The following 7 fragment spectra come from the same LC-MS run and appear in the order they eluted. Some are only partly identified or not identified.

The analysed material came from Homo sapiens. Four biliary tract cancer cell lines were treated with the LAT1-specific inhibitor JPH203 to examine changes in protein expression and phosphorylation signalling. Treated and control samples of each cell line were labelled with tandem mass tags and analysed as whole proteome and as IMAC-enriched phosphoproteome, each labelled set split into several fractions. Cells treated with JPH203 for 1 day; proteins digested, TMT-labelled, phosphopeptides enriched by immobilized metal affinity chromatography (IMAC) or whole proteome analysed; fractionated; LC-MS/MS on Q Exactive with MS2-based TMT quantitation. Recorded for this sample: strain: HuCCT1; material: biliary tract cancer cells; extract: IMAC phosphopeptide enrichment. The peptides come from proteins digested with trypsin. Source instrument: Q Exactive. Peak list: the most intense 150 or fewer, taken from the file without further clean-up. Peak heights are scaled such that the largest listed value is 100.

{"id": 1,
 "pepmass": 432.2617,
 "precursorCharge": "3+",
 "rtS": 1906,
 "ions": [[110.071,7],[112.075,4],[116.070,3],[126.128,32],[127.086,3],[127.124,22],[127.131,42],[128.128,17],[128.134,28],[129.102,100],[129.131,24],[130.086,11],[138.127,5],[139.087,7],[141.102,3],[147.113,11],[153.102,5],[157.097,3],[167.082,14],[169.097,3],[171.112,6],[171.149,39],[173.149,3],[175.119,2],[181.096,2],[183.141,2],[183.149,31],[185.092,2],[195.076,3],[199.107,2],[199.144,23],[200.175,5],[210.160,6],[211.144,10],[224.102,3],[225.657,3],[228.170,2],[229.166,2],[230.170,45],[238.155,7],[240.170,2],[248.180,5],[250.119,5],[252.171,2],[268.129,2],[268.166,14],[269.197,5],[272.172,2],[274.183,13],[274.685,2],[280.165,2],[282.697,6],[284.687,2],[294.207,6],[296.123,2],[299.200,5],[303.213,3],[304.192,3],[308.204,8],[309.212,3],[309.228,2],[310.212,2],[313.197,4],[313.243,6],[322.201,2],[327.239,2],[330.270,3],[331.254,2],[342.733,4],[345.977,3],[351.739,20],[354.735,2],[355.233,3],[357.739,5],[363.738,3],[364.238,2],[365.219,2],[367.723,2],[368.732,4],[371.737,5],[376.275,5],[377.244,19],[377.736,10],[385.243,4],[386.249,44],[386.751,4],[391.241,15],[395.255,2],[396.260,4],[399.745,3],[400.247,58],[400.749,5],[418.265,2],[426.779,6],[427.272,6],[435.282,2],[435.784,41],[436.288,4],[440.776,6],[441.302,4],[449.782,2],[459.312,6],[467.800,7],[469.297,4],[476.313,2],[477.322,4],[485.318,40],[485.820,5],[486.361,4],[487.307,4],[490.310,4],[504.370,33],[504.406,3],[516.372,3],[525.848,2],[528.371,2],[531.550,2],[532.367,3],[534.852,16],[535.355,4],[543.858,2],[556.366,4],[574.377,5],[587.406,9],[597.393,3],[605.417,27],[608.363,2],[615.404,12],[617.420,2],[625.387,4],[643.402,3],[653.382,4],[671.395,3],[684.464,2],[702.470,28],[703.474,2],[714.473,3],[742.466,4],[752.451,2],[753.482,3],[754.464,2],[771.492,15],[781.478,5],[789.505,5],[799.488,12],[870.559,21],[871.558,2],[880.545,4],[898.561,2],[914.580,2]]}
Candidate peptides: unknown

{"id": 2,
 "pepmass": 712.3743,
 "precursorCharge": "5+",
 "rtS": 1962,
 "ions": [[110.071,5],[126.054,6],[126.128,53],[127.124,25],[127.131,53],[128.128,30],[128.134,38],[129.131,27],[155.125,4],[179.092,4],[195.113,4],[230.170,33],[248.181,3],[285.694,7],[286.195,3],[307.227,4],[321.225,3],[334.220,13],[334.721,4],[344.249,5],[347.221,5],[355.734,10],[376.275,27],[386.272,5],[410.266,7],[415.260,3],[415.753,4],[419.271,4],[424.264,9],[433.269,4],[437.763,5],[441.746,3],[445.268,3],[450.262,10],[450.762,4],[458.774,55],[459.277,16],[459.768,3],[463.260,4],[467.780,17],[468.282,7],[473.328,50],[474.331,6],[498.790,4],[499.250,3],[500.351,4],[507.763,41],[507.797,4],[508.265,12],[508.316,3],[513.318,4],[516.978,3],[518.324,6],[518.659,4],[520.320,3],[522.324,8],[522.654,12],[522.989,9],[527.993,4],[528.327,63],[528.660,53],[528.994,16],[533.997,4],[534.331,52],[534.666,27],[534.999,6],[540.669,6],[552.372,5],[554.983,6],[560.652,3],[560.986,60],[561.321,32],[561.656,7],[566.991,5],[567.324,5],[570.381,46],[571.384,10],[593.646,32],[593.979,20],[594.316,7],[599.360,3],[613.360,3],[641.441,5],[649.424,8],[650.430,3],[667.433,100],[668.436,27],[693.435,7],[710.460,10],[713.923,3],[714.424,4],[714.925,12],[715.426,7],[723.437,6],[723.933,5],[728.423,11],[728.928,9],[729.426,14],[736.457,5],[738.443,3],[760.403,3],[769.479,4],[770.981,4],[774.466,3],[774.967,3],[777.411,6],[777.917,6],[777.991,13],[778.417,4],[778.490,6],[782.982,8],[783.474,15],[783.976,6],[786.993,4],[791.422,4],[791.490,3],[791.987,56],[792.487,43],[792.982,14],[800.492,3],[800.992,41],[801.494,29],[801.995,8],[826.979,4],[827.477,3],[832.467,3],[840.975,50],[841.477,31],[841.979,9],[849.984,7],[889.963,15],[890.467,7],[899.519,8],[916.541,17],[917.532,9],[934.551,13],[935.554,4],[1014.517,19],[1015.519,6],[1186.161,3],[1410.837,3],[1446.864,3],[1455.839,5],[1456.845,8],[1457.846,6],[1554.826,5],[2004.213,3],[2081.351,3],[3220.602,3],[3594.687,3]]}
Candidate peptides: no peptide assigned

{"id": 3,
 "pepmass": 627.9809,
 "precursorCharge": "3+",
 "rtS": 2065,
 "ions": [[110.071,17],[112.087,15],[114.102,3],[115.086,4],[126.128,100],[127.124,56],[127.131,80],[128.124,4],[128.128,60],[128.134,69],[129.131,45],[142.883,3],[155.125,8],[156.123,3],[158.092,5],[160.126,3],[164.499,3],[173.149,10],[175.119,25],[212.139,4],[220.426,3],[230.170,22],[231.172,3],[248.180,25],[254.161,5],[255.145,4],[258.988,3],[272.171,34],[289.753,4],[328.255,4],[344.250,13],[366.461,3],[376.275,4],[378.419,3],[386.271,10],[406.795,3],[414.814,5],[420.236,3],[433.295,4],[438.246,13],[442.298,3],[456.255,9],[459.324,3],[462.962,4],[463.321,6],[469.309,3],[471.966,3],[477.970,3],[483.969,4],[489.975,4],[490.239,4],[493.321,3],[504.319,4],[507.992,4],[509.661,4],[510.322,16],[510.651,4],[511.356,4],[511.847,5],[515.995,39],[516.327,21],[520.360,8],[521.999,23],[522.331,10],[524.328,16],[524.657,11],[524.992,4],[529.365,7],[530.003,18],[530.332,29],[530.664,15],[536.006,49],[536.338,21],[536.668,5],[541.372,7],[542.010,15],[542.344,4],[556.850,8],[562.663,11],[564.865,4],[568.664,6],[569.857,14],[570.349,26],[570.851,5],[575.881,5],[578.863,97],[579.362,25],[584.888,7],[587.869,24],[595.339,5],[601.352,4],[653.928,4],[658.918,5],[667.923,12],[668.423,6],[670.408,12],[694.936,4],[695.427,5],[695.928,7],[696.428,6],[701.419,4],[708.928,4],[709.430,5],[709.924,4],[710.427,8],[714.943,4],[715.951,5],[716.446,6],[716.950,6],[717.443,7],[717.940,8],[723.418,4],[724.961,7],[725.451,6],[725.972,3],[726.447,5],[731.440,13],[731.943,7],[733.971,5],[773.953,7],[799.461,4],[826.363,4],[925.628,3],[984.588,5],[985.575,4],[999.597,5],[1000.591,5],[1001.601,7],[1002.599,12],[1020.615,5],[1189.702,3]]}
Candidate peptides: no reliable match

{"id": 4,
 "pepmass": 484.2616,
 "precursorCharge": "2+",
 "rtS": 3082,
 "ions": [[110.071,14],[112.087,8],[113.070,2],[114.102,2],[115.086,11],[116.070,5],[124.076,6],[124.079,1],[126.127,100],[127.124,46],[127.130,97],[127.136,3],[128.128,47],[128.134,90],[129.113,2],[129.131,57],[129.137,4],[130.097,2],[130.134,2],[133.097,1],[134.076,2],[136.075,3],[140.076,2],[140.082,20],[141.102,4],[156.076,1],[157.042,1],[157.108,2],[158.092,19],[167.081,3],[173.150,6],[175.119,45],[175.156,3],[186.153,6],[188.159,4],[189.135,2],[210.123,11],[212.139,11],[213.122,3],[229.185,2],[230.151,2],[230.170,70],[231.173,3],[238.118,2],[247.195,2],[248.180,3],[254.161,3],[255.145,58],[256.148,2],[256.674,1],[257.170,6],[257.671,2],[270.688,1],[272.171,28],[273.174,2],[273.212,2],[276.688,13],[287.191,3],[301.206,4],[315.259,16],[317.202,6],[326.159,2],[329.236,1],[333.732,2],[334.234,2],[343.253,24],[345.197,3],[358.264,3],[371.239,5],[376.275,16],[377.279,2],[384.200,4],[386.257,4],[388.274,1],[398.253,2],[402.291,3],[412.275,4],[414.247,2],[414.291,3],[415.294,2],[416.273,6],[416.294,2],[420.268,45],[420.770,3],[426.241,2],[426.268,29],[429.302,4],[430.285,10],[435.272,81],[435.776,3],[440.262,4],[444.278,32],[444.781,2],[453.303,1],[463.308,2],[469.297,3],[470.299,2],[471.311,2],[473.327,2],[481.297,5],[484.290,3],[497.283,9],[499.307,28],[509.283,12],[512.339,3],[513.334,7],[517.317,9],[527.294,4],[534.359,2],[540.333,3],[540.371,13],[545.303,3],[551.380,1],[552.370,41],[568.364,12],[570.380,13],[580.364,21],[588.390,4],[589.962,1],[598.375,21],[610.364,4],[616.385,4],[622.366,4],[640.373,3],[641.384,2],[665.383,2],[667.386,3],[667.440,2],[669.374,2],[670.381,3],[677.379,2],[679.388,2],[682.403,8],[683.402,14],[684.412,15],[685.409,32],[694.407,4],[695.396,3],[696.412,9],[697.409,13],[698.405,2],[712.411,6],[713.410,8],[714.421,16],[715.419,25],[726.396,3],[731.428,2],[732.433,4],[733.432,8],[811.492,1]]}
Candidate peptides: no peptide assigned

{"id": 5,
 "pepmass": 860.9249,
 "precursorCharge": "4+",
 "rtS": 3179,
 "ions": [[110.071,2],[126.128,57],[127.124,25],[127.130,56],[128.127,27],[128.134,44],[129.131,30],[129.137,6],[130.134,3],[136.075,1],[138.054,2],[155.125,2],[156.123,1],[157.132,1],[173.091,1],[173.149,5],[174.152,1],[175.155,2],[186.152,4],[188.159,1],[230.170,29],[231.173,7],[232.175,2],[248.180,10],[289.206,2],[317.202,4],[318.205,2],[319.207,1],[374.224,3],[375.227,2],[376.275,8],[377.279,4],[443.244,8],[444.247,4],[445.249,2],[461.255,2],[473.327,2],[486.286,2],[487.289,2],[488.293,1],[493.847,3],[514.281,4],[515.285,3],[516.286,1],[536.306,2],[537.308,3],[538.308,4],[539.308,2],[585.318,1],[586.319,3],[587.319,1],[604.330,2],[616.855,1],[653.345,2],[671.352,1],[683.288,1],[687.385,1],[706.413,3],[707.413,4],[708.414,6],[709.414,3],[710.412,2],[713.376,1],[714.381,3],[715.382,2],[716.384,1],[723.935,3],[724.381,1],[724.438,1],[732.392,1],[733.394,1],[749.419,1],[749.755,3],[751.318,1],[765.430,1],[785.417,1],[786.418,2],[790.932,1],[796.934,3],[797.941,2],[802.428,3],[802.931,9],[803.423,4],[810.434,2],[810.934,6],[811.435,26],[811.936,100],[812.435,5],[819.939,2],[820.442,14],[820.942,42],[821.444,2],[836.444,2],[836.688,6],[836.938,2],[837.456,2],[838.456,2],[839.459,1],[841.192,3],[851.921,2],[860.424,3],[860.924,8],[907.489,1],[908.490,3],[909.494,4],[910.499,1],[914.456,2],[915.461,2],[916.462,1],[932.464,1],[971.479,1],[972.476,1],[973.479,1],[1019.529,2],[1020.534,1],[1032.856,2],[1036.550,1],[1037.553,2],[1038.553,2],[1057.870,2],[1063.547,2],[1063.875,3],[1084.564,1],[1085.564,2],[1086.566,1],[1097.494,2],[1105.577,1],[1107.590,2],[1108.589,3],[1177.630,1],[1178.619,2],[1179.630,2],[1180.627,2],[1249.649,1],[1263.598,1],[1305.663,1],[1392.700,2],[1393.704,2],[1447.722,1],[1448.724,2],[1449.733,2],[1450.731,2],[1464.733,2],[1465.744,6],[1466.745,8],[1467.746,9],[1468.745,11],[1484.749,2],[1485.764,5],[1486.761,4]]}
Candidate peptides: none found

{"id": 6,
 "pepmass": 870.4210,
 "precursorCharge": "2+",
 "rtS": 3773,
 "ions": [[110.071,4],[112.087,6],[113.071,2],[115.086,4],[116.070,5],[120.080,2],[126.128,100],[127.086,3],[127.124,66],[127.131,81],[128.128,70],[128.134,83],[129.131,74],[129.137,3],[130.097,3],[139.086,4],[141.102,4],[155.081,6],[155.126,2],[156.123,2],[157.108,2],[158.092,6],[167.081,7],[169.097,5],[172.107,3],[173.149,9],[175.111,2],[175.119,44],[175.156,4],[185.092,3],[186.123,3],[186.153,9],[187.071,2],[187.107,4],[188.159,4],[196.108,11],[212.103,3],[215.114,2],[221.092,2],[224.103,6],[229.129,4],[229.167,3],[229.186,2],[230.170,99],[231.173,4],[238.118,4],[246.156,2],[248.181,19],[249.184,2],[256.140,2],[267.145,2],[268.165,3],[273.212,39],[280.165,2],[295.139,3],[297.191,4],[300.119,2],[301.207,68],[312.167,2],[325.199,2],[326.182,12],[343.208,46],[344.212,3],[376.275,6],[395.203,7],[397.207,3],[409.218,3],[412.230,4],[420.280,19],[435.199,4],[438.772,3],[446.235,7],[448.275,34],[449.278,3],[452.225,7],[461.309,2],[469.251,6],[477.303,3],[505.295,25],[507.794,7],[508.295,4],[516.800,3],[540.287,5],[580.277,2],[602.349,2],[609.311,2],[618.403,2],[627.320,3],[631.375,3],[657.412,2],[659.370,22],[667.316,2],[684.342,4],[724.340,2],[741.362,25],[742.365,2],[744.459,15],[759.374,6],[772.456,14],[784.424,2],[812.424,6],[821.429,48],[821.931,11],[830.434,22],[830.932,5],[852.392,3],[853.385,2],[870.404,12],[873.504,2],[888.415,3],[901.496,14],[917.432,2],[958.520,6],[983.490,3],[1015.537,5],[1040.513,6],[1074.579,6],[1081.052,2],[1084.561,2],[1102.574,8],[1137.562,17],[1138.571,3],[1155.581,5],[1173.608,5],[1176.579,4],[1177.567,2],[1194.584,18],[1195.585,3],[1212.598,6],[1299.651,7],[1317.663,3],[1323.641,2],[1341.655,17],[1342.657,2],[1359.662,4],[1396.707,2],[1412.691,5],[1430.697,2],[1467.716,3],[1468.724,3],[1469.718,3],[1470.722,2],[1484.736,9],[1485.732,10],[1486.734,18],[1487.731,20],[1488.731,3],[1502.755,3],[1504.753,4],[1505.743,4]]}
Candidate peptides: no peptide assigned

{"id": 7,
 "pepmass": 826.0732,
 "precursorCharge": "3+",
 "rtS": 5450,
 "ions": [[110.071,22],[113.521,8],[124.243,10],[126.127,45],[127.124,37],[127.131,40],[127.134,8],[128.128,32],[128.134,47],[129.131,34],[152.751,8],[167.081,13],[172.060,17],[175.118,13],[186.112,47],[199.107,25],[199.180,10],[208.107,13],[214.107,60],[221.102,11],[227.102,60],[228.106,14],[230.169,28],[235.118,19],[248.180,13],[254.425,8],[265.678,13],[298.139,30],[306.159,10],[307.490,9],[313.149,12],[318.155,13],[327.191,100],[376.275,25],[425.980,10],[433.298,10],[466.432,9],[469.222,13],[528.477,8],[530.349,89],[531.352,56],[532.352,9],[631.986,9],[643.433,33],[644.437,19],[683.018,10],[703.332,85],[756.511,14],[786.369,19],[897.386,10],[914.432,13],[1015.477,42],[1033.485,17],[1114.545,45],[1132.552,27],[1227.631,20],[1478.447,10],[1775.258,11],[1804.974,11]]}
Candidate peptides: unidentified